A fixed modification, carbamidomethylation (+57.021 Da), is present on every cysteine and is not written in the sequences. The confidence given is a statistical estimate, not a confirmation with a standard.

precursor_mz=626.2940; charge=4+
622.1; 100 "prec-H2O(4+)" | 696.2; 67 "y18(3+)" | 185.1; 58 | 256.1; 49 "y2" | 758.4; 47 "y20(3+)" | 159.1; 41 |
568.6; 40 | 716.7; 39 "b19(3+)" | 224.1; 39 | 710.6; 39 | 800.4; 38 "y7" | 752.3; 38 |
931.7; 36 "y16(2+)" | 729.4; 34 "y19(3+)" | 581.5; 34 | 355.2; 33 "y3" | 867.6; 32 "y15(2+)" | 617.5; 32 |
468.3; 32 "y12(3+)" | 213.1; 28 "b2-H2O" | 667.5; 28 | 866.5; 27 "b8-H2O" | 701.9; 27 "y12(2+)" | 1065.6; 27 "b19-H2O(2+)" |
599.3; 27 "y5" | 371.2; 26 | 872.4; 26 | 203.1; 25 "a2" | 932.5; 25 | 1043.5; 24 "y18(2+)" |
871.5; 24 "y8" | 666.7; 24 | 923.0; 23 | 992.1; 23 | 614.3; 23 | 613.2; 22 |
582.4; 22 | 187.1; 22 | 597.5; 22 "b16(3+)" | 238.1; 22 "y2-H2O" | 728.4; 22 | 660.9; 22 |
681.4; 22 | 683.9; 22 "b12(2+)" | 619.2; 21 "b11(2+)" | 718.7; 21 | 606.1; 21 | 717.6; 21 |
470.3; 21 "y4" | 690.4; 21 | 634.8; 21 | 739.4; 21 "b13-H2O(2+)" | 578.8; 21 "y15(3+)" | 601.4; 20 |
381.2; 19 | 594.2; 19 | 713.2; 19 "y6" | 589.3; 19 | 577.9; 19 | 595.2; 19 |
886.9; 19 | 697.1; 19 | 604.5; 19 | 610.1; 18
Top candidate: ETSVSK(+8)EDTDHEEK(+8)ASNEDVTK(+8)
Confidence in the match: 99%
Competing matches: none
Molecular formula: C81[13C]18H160N22[15N]6O46 | Calculated mass: 2501.1467 Da | Explained intensity: 48% | Cleavages seen: 15 of 21 | Species: Homo sapiens | Observed mass: 2501.147 Da | Residues whose order the peaks leave open: E1-T2, S5-K6, D8-D10, E13-K14, T21-K22

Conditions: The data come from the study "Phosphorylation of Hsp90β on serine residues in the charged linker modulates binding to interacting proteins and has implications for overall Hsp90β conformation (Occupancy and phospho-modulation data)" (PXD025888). The material is from Homo sapiens. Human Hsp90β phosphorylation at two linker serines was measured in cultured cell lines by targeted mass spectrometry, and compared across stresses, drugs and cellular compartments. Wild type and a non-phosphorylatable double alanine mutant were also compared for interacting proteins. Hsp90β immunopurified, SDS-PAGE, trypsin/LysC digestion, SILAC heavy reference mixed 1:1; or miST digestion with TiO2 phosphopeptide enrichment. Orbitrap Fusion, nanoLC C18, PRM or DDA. Instrument of acquisition: Orbitrap Fusion. Low-resolution MS/MS; allow 0.5 m/z on fragment masses.